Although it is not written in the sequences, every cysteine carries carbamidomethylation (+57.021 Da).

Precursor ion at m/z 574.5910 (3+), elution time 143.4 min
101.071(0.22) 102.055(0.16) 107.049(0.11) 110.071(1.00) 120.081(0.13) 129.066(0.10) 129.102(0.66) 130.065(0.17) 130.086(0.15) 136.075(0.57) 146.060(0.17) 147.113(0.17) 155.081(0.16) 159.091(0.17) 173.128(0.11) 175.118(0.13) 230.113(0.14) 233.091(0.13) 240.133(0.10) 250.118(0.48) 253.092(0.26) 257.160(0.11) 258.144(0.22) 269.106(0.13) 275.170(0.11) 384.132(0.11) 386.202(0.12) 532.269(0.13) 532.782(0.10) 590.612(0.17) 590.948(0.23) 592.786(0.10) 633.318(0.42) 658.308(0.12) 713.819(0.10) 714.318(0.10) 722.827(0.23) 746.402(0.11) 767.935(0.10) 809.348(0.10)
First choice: NYEMHDWLTQEQK (confidence 99%)
PTMs: none
Theoretical neutral mass: 1720.7515 Da
Precursor mass error: -0.2 ppm
Explained intensity: 75%
Bonds covered: 8 of 12
From protein: Polyprotein allergen nematode domain-containing protein (Bma-npa-1, A0A4E9FPK7)
Taxon: Brugia malayi
Precursor neutral mass: 1720.751 Da
Peak labels: 147.113 is y1, 275.170 is y2, 532.269 is y4, 633.318 is y5, 746.402 is y6, 592.786 is y9^2, 658.308 is y10^2, 722.827 is y11^2, 129.102 is y1-18, 130.086 is y1-17, 257.160 is y2-18, 258.144 is y2-17, 386.202 is y3-18, 713.819 is y11-18^2, 714.318 is y11-17^2, 250.118 is a2, 230.113 is internal-TQ, 253.092 is internal-HD, 269.106 is internal-MH, 384.132 is internal-MHD, 101.071 is immonium Q, 102.055 is immonium E, 110.071 is immonium H, 136.075 is immonium Y, 159.091 is immonium W

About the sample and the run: The sample was obtained from Brugia malayi. Sample conditions: material: whole worms; time: adult male; treatment: PNGase F deglycosylation in 18O water; extract: total tryptic peptides (no enrichment). Proteolytic enzyme: trypsin. Spectrometer: Q Exactive.